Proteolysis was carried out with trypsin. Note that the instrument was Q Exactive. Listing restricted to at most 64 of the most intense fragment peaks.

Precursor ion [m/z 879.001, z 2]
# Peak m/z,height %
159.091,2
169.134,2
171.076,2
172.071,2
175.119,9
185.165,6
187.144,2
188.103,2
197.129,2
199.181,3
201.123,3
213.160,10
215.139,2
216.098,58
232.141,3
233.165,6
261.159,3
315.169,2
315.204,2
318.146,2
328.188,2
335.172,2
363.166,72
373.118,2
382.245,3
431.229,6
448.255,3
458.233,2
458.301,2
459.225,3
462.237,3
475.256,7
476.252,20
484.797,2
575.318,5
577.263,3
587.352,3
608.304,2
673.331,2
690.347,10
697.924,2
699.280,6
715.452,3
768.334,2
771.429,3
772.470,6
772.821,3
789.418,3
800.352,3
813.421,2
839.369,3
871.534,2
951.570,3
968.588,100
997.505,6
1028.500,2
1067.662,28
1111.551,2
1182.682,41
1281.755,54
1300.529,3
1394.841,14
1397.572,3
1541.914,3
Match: TNFIVDVPVGKELLGR (confidence 0.99)
Modifications: none
Formula: C80H133N21O23
Matched intensity: 87%
Labelled peaks: int(VP-CO) (169.134), y1 (175.119), int(IV-CO) (185.165), a2 (188.103), int(VP) (197.129), int(IV) (213.160), b2 (216.098), y2 (232.141), int(FI-CO) (233.165), int(FI) (261.159), int(GKE) (315.169), int(IVD) (328.188), a3 (335.172), b3 (363.166), int(PVGK) (382.245), a4 (448.255), b4-H2O (458.233), y4 (458.301), b4-NH3 (459.225), int(FIVD) (475.256), b4 (476.252), y9++ (484.797), b5 (575.318), y5 (587.352), b6-NH3 (673.331), b6 (690.347), y13++ (697.924), y6 (715.452), y7 (772.470), b7 (789.418), y8 (871.534), y9-NH3 (951.570), y9 (968.588), y10 (1067.662), y11 (1182.682), y12 (1281.755), y13 (1394.841), y14 (1541.914)